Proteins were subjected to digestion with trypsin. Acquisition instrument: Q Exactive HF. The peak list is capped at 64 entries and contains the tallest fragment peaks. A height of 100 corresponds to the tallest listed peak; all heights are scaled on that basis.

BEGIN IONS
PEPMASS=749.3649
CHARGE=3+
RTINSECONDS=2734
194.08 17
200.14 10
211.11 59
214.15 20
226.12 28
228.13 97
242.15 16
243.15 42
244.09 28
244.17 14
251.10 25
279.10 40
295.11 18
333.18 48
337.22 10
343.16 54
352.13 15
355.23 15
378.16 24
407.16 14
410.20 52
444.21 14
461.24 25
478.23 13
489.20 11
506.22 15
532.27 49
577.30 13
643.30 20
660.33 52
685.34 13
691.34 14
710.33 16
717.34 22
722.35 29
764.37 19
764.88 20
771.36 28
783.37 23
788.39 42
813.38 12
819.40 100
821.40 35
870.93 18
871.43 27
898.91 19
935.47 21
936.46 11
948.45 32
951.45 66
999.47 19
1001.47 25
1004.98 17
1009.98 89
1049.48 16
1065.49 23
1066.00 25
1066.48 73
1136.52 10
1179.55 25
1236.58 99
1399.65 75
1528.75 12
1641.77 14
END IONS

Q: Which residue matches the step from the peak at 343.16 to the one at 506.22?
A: Spacing 163.06 -> tyrosine (Y), residue mass 163.06.

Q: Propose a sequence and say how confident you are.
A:
* VQDYVNKYGLDYQQAQGEK - 99%

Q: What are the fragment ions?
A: 1236.58 -> y11, 228.13 -> b2, 1009.98 -> y17^2, 1399.65 -> y12, 1066.48 -> y9, 951.45 -> y8, 211.11 -> b2-NH3, 343.16 -> b3, 660.33 -> y6, 532.27 -> y5, 333.18 -> y3, 788.39 -> y7, 243.15 -> int(NK), 279.10 -> int(DY), 821.40 -> y14^2, 948.45 -> b16-H2O^2, 244.09 -> int(QD), 771.36 -> y7-NH3, 871.43 -> y15^2 13C, 251.10 -> int(DY-CO), 1001.47 -> y17-NH3^2, 461.24 -> y4, 378.16 -> int(DYV), 1065.49 -> y18-NH3^2, 643.30 -> y6-NH3, 764.88 -> y13^2 13C, 764.37 -> y13^2, 870.93 -> y15^2, 506.22 -> b4, 1641.77 -> y14, 407.16 -> int(QDY), 444.21 -> y4-NH3, 478.23 -> a4, 489.20 -> b4-NH3, 200.14 -> a2

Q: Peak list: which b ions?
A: b2, b3 and b4.

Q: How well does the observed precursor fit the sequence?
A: The calculated m/z is 749.3623, so the error is +3.4 ppm.